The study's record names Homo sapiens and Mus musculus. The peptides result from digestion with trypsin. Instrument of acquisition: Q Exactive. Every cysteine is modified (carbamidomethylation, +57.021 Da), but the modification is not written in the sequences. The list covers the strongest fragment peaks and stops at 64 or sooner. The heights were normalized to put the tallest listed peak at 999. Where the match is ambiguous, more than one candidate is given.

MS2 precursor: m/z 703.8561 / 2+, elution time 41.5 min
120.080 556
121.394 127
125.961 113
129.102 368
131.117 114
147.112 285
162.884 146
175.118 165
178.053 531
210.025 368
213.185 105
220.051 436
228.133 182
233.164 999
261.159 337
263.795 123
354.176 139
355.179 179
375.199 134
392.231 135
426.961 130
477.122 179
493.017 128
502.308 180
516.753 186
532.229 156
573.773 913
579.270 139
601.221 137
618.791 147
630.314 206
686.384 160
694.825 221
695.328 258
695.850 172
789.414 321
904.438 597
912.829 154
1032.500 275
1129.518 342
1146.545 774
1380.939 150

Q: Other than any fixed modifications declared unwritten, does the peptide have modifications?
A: No reportable modification.

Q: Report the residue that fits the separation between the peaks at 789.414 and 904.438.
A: They sit 115.024 apart, and that matches aspartate (D) (residue mass 115.027).

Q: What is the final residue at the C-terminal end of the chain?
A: K = lysine.

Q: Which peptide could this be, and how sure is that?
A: FINQDSAERAQK
Est. probability: 99%

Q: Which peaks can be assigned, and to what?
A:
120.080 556 imm(F)
121.394 127 n/a
125.961 113 n/a
129.102 368 y1-18
131.117 114 n/a
147.112 285 y1
162.884 146 n/a
175.118 165 n/a
178.053 531 n/a
210.025 368 n/a
213.185 105 n/a
220.051 436 n/a
228.133 182 int. IN
233.164 999 a2
261.159 337 b2
263.795 123 n/a
354.176 139 n/a
355.179 179 n/a
375.199 134 b3
392.231 135 n/a
426.961 130 n/a
477.122 179 n/a
493.017 128 n/a
502.308 180 y4
516.753 186 y9^2+
532.229 156 n/a
573.773 913 y10^2+
579.270 139 n/a
601.221 137 n/a
618.791 147 n/a
630.314 206 y11^2+
686.384 160 n/a
694.825 221 n/a
695.328 258 p-17^2+
695.850 172 n/a
789.414 321 y7
904.438 597 y8
912.829 154 n/a
1032.500 275 y9
1129.518 342 y10-17
1146.545 774 y10
1380.939 150 n/a

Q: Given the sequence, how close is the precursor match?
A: Calculated m/z: 703.8548; error: +1.9 ppm.